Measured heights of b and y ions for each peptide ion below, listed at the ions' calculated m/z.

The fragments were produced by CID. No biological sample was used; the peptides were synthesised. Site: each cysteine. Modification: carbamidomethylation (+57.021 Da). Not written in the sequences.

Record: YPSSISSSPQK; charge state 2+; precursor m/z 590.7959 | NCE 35
m/z 261.123 (I 15) [b2]
m/z 275.171 (I 1) [y2]
m/z 348.155 (I 6) [b3]
m/z 372.224 (I 12) [y3]
m/z 417.222 (I 5) [y8²⁺]
m/z 435.187 (I 5) [b4]
m/z 459.256 (I 11) [y4]
m/z 460.738 (I 4) [y9²⁺]
m/z 509.264 (I 100) [y10²⁺]
m/z 546.288 (I 14) [y5]
m/z 548.271 (I 12) [b5]
m/z 633.320 (I 64) [y6]
m/z 635.304 (I 3) [b6]
m/z 722.336 (I 2) [b7]
m/z 746.404 (I 21) [y7]
m/z 809.368 (I 5) [b8]
m/z 833.436 (I 20) [y8]
m/z 906.420 (I 1) [b9]
m/z 920.468 (I 60) [y9]
m/z 1017.521 (I 12) [y10]
m/z 1034.479 (I 6) [b10]

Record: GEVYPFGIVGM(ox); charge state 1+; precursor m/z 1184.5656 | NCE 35
m/z 435.227 (I 1) [y4]
m/z 449.203 (I 1) [b4]
m/z 492.249 (I 5) [y5]
m/z 546.256 (I 1) [b5]
m/z 639.317 (I 1) [y6]
m/z 693.324 (I 4) [b6]
m/z 736.370 (I 100) [y7]
m/z 750.346 (I 4) [b7]
m/z 863.430 (I 51) [b8]
m/z 899.433 (I 33) [y8]
m/z 962.498 (I 71) [b9]
m/z 998.502 (I 5) [y9]
m/z 1019.520 (I 27) [b10]
m/z 1127.544 (I 1) [y10]

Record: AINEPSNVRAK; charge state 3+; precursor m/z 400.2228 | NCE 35
m/z 147.113 (I 1) [y1]
m/z 185.128 (I 8) [b2]
m/z 218.150 (I 1) [y2]
m/z 237.163 (I 1) [y4²⁺]
m/z 299.171 (I 1) [b3]
m/z 337.701 (I 1) [y6²⁺]
m/z 374.251 (I 1) [y3]
m/z 386.227 (I 6) [y7²⁺]
m/z 428.214 (I 1) [b4]
m/z 450.749 (I 4) [y8²⁺]
m/z 473.319 (I 1) [y4]
m/z 491.259 (I 1) [b9²⁺]
m/z 507.770 (I 100) [y9²⁺]
m/z 525.267 (I 1) [b5]
m/z 564.312 (I 2) [y10²⁺]
m/z 587.362 (I 1) [y5]
m/z 612.299 (I 1) [b6]
m/z 674.394 (I 1) [y6]
m/z 726.342 (I 1) [b7]
m/z 771.447 (I 1) [y7]
m/z 900.490 (I 1) [y8]

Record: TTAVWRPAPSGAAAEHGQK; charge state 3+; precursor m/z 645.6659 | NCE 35
m/z 203.103 (I 4) [b2]
m/z 235.130 (I 1) [y4²⁺]
m/z 274.140 (I 3) [b3]
m/z 275.171 (I 2) [y2]
m/z 332.193 (I 2) [y3]
m/z 335.169 (I 1) [y6²⁺]
m/z 358.198 (I 1) [b6²⁺]
m/z 370.688 (I 4) [y7²⁺]
m/z 373.208 (I 4) [b4]
m/z 406.206 (I 2) [y8²⁺]
m/z 434.717 (I 3) [y9²⁺]
m/z 442.243 (I 4) [b8²⁺]
m/z 469.252 (I 7) [y4]
m/z 478.233 (I 2) [y10²⁺]
m/z 490.769 (I 3) [b9²⁺]
m/z 526.760 (I 17) [y11²⁺]
m/z 534.285 (I 3) [b10²⁺]
m/z 559.287 (I 6) [b5]
m/z 562.278 (I 6) [y12²⁺]
m/z 562.796 (I 6) [b11²⁺]
m/z 598.294 (I 19) [y5]
m/z 598.315 (I 19) [b12²⁺]
m/z 610.805 (I 18) [y13²⁺]
m/z 633.833 (I 66) [b13²⁺]
m/z 669.331 (I 17) [y6]
m/z 669.352 (I 17) [b14²⁺]
m/z 688.855 (I 10) [y14²⁺]
m/z 715.389 (I 6) [b6]
m/z 733.873 (I 4) [b15²⁺]
m/z 740.369 (I 13) [y7]
m/z 781.895 (I 100) [y15²⁺]
m/z 812.441 (I 2) [b7]
m/z 830.913 (I 5) [b17²⁺]
m/z 831.429 (I 47) [y16²⁺]
m/z 868.427 (I 10) [y9]
m/z 883.478 (I 13) [b8]
m/z 894.942 (I 14) [b18²⁺]
m/z 955.459 (I 4) [y10]
m/z 980.531 (I 1) [b9]
m/z 1052.512 (I 2) [y11]
m/z 1067.563 (I 1) [b10]
m/z 1124.585 (I 1) [b11]
m/z 1195.622 (I 1) [b12]
m/z 1220.602 (I 1) [y13]
m/z 1266.659 (I 1) [b13]
m/z 1466.739 (I 1) [b15]